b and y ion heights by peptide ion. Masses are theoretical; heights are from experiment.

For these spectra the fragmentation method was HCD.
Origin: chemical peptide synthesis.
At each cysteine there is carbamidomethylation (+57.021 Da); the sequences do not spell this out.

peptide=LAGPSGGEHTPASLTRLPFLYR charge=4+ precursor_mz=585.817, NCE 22
719.380 / 100 [y_20^3+]
743.059 / 34 [y_21^3+]
185.128 / 29 [b_2]
540.278 / 14 [b_7]
700.373 / 14 [y_19^3+]
717.417 / 11 [y_12^2+]
242.150 / 6 [b_3]
668.022 / 5 [y_18^3+]
668.362 / 5 [b_20^3+]
478.614 / 4 [y_12^3+]
454.217 / 4 [b_10^2+]
639.011 / 3 [y_17^3+]
620.004 / 1 [y_16^3+]
767.941 / 1 [y_13^2+]
512.296 / 1 [y_13^3+]
907.427 / 1 [b_10]
668.890 / 1 [y_11^2+]
403.693 / 1 [b_9^2+]

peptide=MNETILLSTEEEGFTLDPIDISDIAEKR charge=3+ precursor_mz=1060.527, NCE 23
1183.074 / 100 [y_21^2+]
1296.158 / 86 [y_23^2+]
1239.616 / 64 [y_22^2+]
1256.684 / 46 [y_11]
1139.558 / 30 [y_20^2+]
628.846 / 27 [y_11^2+]
1403.224 / 20 [y_25^2+]
1352.700 / 20 [y_24^2+]
589.265 / 20 [b_5]
246.091 / 18 [b_2]
476.181 / 18 [b_4]
375.133 / 15 [b_3]
1089.034 / 15 [y_19^2+]
702.349 / 14 [b_6]
1371.711 / 14 [y_12]
1024.513 / 14 [y_18^2+]
815.433 / 13 [b_7]
931.521 / 12 [y_8]
895.470 / 11 [y_16^2+]
818.437 / 10 [y_7]
959.991 / 9 [y_17^2+]
1046.548 / 9 [y_9]
1467.745 / 9 [y_26^2+]
1484.796 / 8 [y_13]
686.359 / 8 [y_12^2+]
616.378 / 7 [y_5]
793.425 / 7 [y_14^2+]
175.119 / 6 [y_1]
303.214 / 5 [y_2]
742.901 / 5 [y_13^2+]
503.294 / 5 [y_4]
902.465 / 5 [b_8]
1585.843 / 4 [y_14]
1261.598 / 4 [b_11]
466.264 / 4 [y_8^2+]
866.959 / 3 [y_15^2+]
523.777 / 2 [y_9^2+]
731.405 / 2 [y_6]
1789.933 / 2 [y_16]
1524.767 / 2 [y_27^2+]
432.257 / 2 [y_3]

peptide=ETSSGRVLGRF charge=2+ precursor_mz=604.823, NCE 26
540.301 / 100 [y_10^2+]
522.283 / 65 [b_10^2+]
166.086 / 15 [y_1]
591.361 / 15 [y_5]
379.209 / 12 [y_3]
492.293 / 8 [y_4]
489.778 / 7 [y_9^2+]
231.098 / 6 [b_2]
830.437 / 6 [b_8]
618.284 / 4 [b_6]

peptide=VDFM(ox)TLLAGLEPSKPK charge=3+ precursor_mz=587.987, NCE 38
556.345 / 100 [y_5]
244.166 / 44 [y_2]
926.531 / 31 [y_9]
855.493 / 28 [y_8]
278.676 / 17 [y_5^2+]
685.388 / 17 [y_6]
1039.615 / 17 [y_10]
215.103 / 13 [b_2]
362.171 / 11 [b_3]
372.261 / 11 [y_3]
723.338 / 9 [b_6]
459.293 / 9 [y_4]
610.254 / 7 [b_5]
147.113 / 7 [y_1]
798.472 / 6 [y_7]
836.422 / 4 [b_7]
1253.746 / 4 [y_12]
1152.699 / 3 [y_11]
428.250 / 3 [y_8^2+]
964.481 / 2 [b_9]
463.769 / 2 [y_9^2+]
343.198 / 2 [y_6^2+]

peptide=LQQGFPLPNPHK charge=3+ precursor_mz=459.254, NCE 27
592.320 / 100 [y_5]
574.298 / 47 [b_5]
802.457 / 32 [y_7]
381.224 / 28 [y_3]
401.732 / 17 [y_7^2+]
296.664 / 17 [y_5^2+]
242.150 / 14 [b_2]
671.351 / 7 [b_6]
705.404 / 5 [y_6]
147.113 / 5 [y_1]
495.267 / 4 [y_4]
567.806 / 3 [y_10^2+]
503.777 / 3 [y_9^2+]
284.172 / 2 [y_2]

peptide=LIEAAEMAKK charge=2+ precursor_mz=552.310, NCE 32
877.445 / 100 [y_8]
227.175 / 34 [b_2]
748.402 / 32 [y_7]
677.365 / 16 [y_6]
495.768 / 10 [y_9^2+]
990.529 / 9 [y_9]
477.285 / 7 [y_4]
606.328 / 7 [y_5]
356.218 / 7 [b_3]
439.226 / 6 [y_8^2+]
275.208 / 6 [y_2]
346.245 / 6 [y_3]
147.113 / 6 [y_1]
427.255 / 2 [b_4]
374.705 / 1 [y_7^2+]
498.292 / 1 [b_5]
758.375 / 1 [b_7]
627.335 / 1 [b_6]

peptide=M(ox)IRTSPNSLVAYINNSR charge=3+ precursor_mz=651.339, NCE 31
837.421 / 100 [y_7]
766.384 / 67 [y_6]
452.221 / 49 [b_8^2+]
936.490 / 46 [y_8]
603.321 / 43 [y_5]
903.435 / 39 [b_8]
1016.519 / 35 [b_9]
490.237 / 31 [y_4]
508.763 / 20 [b_9^2+]
408.705 / 15 [b_7^2+]
558.298 / 12 [b_10^2+]
816.403 / 11 [b_7]
605.308 / 11 [b_5]
1186.625 / 7 [b_11]
1115.588 / 5 [b_10]
593.816 / 5 [b_11^2+]
383.696 / 5 [y_6^2+]
1049.574 / 4 [y_9]
376.194 / 3 [y_3]
768.394 / 3 [y_14^2+]
262.151 / 3 [y_2]
175.119 / 3 [y_1]

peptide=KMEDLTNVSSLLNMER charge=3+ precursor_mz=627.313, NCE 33
662.329 / 100 [y_5]
549.245 / 83 [y_4]
949.477 / 74 [y_8]
832.387 / 69 [b_7]
862.445 / 63 [y_7]
775.413 / 30 [y_6]
175.119 / 22 [y_1]
617.296 / 22 [b_5]
931.455 / 18 [b_8]
435.202 / 17 [y_3]
718.344 / 14 [b_6]
504.212 / 13 [b_4]
466.231 / 11 [b_8^2+]
304.162 / 9 [y_2]
1105.519 / 9 [b_10]
1048.546 / 5 [y_9]
389.185 / 5 [b_3]
1218.604 / 4 [b_11]
509.747 / 4 [b_9^2+]
416.697 / 4 [b_7^2+]
359.676 / 3 [b_6^2+]
1018.487 / 3 [b_9]
331.668 / 2 [y_5^2+]
1162.589 / 2 [y_10]
388.210 / 2 [y_6^2+]
260.143 / 2 [b_2]
309.152 / 1 [b_5^2+]
431.726 / 1 [y_7^2+]
553.263 / 1 [b_10^2+]
475.242 / 1 [y_8^2+]

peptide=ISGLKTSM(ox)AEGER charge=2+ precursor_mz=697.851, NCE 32
896.378 / 100 [y_8]
641.309 / 78 [y_12^2+]
597.793 / 57 [y_11^2+]
258.145 / 46 [b_3]
1024.473 / 45 [y_9]
512.740 / 42 [y_9^2+]
795.330 / 36 [y_7]
371.229 / 25 [b_4]
361.183 / 23 [y_3]
175.119 / 22 [y_1]
708.298 / 8 [y_6]
1194.578 / 8 [y_11]
561.263 / 7 [y_5]
490.226 / 6 [y_4]
201.123 / 6 [b_2]
569.282 / 6 [y_10^2+]
499.324 / 6 [b_5]
600.372 / 5 [b_6]